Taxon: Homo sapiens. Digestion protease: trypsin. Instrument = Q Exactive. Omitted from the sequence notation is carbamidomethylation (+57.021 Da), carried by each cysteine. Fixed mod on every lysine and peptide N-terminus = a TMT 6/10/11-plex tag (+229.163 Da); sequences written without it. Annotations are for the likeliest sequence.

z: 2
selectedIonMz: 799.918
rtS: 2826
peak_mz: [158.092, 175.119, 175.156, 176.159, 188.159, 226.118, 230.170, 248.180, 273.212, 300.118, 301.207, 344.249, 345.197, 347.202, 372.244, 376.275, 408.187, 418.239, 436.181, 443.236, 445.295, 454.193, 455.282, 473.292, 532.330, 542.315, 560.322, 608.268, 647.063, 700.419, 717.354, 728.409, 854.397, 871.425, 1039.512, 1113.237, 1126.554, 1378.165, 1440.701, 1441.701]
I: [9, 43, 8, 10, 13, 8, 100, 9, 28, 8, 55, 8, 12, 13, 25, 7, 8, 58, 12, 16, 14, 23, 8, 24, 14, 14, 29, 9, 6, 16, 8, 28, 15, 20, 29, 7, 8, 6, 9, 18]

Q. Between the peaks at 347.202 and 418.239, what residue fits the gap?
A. For a gap of 71.037, the match is alanine (A), with residue mass 71.037.

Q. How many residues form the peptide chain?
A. 15 residues in total.

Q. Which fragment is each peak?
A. 230.17 (cleaved tag); 418.24 (y4+); 301.21 (b1+); 175.12 (y1+); 560.32 (b4+); 1039.51 (y11+); 728.41 (b6+); 273.21 (a1+); 372.24 (b2+); 473.29 (b3+); 454.19 (int PGPSD); 871.43 (y9+); 700.42 (a6+); 854.40 (y9-NH3+); 542.32 (b4-H2O+); 445.30 (a3+); 532.33 (a4+); 347.20 (y3+); 158.09 (y1-NH3+); 300.12 (int PSD); 1126.55 (y12+); 717.35 (y7+); 455.28 (b3-H2O+); 344.25 (a2+); 226.12 (int APG)

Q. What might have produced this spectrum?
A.
- AATSPAPGPSDATAR, 0.99

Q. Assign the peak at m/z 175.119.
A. mz=175.119; ion=y1+; description=the last residue (R), charge 1+

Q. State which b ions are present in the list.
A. b1, b2, b3, b4 and b6.

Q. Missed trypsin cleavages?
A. No missed sites.

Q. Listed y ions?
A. y1, y3, y4, y7, y9, y11 and y12.